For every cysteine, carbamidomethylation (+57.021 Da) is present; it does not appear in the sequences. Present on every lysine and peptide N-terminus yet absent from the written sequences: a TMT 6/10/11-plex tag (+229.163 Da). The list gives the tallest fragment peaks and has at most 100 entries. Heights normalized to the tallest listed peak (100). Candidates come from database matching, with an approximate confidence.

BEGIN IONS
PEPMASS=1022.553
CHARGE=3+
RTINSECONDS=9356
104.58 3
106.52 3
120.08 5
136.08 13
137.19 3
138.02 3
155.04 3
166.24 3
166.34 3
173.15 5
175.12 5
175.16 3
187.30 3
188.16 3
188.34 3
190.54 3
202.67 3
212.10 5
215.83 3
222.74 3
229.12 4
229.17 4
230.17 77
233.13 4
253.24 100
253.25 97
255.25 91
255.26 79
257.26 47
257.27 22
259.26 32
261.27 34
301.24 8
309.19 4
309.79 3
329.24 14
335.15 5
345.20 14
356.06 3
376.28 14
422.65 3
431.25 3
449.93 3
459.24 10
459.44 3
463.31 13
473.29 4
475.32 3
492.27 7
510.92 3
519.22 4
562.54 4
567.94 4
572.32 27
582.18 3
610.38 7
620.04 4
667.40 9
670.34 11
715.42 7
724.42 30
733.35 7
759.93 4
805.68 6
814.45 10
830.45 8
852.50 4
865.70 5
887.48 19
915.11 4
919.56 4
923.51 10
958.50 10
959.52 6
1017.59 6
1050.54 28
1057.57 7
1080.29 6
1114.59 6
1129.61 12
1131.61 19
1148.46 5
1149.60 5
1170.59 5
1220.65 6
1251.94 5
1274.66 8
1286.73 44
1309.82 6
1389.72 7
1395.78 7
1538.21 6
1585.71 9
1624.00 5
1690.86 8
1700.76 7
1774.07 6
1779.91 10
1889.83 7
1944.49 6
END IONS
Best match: VQDLEKDPYAIDAVYYGGFSK (99%)
Mods: only the fixed ones
Molecular formula: C134[13C]12H220N27[15N]3O41
Matched intensity: 30%
Backbone bonds with an ion: 13 of 20
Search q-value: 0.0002
Protein match: Pyruvate, water dikinase (MGAL_10B070705, A0A8B6C4S6)
Protein's organism: Mytilus galloprovincialis
Order not shown by the fragments: Q2-D3, L4-E5, K6-D7, P8-D12
Annotation: 120.08: immonium F; 136.08: immonium Y; 230.17: tag ion; 301.24: a1; 329.24: b1; 376.28: y1; 463.31: y2; 572.32: b3; 610.38: y3; 667.40: y4; 715.42: int. DLEK; 724.42: y5; 814.45: b5; 887.48: y6; 923.51: b12(2+); 1050.54: y7; 1131.61: y8-18; 1149.60: y8; 1220.65: y9; 1286.73: b7; 1779.91: y14

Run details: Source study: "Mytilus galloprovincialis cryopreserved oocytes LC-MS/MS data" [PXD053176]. Source organism: Mytilus galloprovincialis. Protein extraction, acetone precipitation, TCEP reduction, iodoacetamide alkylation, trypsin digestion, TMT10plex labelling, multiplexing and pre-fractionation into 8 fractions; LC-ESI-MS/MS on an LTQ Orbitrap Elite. Experimental condition: material: oocytes; multiplexed conditions: seawater control, DMSO 1.5 M, ethylene glycol 1.5 M, each cryoprotectant with flash freezing or monitored slow freezing; fraction: 5. The sample was digested using trypsin. The mass spectrometer used for acquisition was LTQ Orbitrap Elite.